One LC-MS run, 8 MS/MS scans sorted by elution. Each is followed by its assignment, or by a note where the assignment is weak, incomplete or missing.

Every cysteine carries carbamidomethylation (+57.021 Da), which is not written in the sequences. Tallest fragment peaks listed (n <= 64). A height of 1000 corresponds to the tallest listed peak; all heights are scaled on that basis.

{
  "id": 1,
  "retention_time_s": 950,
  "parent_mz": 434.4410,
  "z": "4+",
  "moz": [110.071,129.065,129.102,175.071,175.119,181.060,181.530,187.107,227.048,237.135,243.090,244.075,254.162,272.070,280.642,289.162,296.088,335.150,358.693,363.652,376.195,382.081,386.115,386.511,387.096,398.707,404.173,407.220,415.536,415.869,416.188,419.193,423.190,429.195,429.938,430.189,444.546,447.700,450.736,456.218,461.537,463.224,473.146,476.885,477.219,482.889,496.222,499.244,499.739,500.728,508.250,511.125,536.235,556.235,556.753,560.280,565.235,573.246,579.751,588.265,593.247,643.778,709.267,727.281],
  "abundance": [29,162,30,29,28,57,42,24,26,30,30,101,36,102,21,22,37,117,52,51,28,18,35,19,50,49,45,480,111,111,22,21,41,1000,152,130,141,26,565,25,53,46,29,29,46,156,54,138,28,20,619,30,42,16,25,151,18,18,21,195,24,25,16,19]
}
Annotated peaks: -
Top hit: unknown
Measured neutral mass: 1733.735 Da

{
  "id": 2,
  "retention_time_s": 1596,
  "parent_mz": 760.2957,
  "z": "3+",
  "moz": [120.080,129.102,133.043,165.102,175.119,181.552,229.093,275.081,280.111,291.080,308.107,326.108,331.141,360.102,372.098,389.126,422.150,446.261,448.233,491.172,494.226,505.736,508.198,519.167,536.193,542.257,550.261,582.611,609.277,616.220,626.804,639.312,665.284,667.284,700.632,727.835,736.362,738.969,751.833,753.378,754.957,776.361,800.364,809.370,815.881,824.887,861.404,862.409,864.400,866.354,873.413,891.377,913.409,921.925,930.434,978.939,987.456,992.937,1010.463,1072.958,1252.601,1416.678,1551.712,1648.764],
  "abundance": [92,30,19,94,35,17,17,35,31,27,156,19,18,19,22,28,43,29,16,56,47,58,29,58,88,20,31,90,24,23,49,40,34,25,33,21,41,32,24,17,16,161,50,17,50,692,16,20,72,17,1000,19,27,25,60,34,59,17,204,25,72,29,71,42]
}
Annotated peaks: -
Top hit: unknown
Measured neutral mass: 2277.865 Da
Some peaks fit a peptide that may have been co-isolated: FCNNPPPSDGGKPCSGYGLEK/3 at m/z 761.01, with b2 = 308.107, b3 = 422.150, y4 = 446.261, b4 = 536.193, y7 = 753.378, y8 = 913.409, y9 = 1010.463, y12 = 1252.601, y15 = 1551.712, y16 = 1648.764

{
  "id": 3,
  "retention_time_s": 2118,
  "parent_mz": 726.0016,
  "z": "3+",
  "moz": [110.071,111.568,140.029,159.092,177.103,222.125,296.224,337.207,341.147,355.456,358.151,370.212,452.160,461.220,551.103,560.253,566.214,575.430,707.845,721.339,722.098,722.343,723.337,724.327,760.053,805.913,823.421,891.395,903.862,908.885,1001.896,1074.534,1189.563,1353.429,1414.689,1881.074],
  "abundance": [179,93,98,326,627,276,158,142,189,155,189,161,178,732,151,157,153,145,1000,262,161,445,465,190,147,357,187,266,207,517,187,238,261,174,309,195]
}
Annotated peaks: -
Top hit: no confident match
Measured neutral mass: 2174.983 Da

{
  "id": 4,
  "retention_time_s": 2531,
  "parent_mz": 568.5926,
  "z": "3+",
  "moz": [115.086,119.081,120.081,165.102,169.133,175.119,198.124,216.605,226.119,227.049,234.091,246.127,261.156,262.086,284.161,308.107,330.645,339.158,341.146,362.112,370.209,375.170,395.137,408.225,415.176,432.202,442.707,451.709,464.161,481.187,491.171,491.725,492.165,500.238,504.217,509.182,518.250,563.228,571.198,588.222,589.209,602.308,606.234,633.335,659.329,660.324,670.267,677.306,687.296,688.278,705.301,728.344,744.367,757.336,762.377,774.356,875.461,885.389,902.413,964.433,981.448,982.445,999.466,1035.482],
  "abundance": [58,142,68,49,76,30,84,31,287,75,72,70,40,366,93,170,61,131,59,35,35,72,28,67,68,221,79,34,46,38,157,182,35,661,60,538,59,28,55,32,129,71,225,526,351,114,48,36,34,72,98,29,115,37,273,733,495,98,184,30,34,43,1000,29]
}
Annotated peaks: -
Top hit: not identified
Measured neutral mass: 1702.756 Da

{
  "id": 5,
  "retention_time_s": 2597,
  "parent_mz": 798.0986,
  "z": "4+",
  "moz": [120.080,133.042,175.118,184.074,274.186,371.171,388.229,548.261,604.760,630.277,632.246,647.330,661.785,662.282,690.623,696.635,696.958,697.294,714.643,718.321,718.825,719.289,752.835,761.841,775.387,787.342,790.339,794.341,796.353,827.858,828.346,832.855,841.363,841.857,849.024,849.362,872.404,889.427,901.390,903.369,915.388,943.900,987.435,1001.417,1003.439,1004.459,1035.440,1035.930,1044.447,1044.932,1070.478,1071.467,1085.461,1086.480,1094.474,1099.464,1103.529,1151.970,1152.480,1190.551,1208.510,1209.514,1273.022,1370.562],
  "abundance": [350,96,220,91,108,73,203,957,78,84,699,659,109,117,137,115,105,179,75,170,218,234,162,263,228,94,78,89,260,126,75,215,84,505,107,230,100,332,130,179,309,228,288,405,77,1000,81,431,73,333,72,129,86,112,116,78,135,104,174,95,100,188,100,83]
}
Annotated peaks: -
Top hit: none found
Measured neutral mass: 3188.365 Da

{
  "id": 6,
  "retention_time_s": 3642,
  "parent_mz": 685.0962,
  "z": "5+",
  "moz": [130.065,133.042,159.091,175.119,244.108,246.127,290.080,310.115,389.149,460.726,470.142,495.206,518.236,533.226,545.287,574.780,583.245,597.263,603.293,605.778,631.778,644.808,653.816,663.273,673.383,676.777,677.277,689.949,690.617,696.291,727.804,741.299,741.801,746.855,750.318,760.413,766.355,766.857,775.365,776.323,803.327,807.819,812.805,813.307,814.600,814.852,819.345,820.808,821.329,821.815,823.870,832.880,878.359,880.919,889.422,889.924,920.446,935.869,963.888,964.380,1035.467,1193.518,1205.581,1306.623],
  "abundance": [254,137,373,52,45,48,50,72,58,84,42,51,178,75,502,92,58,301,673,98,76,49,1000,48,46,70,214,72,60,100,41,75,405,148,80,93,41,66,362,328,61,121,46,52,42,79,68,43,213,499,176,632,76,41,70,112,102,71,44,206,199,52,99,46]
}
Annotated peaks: -
Top hit: not identified
Measured neutral mass: 3420.445 Da
Some peaks fit a peptide that may have been co-isolated: NGHCITHPFQCECIDGWTGLDCSKPICR/5 at m/z 684.50, with y1 = 175.119, y4 = 545.287, y5 = 673.383, y6 = 760.413, y7 = 920.446, y8 = 1035.467, y10 = 1205.581, y11 = 1306.623

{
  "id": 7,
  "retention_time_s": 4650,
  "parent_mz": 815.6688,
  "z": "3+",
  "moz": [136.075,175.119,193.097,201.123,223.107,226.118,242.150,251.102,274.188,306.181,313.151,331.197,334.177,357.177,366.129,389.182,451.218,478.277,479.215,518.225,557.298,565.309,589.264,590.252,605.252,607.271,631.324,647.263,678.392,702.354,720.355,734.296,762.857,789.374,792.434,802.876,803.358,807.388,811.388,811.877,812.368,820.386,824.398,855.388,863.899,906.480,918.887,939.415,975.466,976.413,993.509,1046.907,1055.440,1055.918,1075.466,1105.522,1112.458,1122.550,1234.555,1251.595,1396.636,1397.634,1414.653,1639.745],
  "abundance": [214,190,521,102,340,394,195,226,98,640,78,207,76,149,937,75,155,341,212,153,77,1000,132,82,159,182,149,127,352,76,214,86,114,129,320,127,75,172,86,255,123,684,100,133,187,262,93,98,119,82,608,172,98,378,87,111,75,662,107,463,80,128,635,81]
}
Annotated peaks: -
Top hit: unknown
Measured neutral mass: 2443.985 Da
Some peaks fit a peptide that may have been co-isolated: SYDIQLSPQYEESNNLSGFVR/3 at m/z 816.05, with y1 = 175.119, b2 = 251.102, y2 = 274.188, b3 = 366.129, y4 = 478.277, b4 = 479.215, y5 = 565.309, b5 = 607.271, y6 = 678.392, b6 = 720.355, y7 = 792.434, b7 = 807.388, y8 = 906.480, y9 = 993.509, y10 = 1122.550, y11 = 1251.595, y12 = 1414.653

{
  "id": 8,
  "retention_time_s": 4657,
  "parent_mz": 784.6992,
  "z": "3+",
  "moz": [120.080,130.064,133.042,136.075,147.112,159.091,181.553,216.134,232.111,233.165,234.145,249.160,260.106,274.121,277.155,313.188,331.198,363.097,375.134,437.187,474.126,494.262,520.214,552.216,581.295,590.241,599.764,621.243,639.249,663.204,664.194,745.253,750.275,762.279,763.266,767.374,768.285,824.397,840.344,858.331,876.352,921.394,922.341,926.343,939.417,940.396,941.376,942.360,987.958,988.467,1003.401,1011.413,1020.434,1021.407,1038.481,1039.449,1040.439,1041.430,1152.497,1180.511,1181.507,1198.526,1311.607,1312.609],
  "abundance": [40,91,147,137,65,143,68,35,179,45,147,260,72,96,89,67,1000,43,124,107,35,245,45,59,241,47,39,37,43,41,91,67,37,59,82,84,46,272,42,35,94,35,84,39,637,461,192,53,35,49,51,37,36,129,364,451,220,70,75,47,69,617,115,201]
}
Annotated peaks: -
Top hit: unassigned
Measured neutral mass: 2351.076 Da
Some peaks fit a peptide that may have been co-isolated: YICDSEGNVICVDGWSYPSK/3 at m/z 783.68, with y1 = 147.112, y2 = 234.145, b2 = 277.155, y3 = 331.198, b3 = 437.187, y4 = 494.262, b4 = 552.216, y5 = 581.295, b5 = 639.249, y6 = 767.374, b6 = 768.285, y7 = 824.397, y8 = 939.417, y10 = 1198.526, y11 = 1311.607

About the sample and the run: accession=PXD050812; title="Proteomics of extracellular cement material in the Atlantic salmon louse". The sample comes from Lepeophtheirus salmonis. Cement dissected from adult female lice, SDS-PAGE with colloidal Coomassie, 100 kDa band excised, in-gel reduction, alkylation and trypsin digestion; nanoLC C18 Orbitrap Eclipse with FAIMS, DDA. Recorded for this sample: material: cement (egg string material); time: adult female; extract: SDS-PAGE gel band at 100 kDa. Proteins were cut into peptides with trypsin. Acquisition details: instrument Orbitrap Eclipse, fragmentation HCD.